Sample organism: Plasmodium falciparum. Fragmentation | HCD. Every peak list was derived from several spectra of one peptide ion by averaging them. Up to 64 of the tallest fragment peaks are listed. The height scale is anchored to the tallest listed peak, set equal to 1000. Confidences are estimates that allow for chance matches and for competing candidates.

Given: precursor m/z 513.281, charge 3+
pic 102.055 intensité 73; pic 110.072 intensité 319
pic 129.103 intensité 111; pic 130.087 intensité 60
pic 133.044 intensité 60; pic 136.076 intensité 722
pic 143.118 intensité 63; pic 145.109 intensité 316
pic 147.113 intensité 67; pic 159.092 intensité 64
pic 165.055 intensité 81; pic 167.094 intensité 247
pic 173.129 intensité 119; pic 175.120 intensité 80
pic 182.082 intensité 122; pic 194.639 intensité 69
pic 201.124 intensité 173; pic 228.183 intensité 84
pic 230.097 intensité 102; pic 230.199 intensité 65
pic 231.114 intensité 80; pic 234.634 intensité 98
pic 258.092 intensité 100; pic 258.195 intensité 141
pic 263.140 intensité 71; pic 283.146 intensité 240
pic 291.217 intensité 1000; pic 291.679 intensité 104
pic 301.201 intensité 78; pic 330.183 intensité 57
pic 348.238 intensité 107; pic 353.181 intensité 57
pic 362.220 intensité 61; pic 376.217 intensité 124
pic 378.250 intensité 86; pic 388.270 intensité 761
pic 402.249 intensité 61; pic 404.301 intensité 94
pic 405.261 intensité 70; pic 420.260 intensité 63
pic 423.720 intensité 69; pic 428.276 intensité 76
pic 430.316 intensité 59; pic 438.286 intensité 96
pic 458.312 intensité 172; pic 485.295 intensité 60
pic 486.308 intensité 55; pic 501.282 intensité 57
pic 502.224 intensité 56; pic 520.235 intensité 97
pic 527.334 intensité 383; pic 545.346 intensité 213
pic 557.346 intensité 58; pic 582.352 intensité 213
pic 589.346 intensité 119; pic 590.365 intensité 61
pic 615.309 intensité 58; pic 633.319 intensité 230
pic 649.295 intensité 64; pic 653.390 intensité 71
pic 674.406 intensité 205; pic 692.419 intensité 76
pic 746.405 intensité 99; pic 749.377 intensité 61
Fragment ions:
291.217,y1 +K[iTRAQ4plex]
388.270,y2 +P
194.639,y2^2+
589.346,y4 +SN
749.377,y5 +C[Carbamidomethyl]
423.720,y6^2+ +P
258.195,b1 +[iTRAQ4plex]-I
458.312,b3 +SL
545.346,b4 +S
692.419,b5 +F
527.334,b4-H2O
674.406,b5-H2O
230.199,a1
430.316,a3
133.044,imm(C(cam))
145.109,tag ion
Leading candidate: [iTRAQ4plex]-ISLSFPC[Carbamidomethyl]SNPK[iTRAQ4plex]
Confidence in the match: very high
Modified residues: an iTRAQ 4-plex tag on the N-terminus, carbamidomethylation on C7 and an iTRAQ 4-plex tag on K11
Matched intensity: 41%
Cleavages seen: 8 of 10
Residues the ladder does not order: S2-L3, S8-N9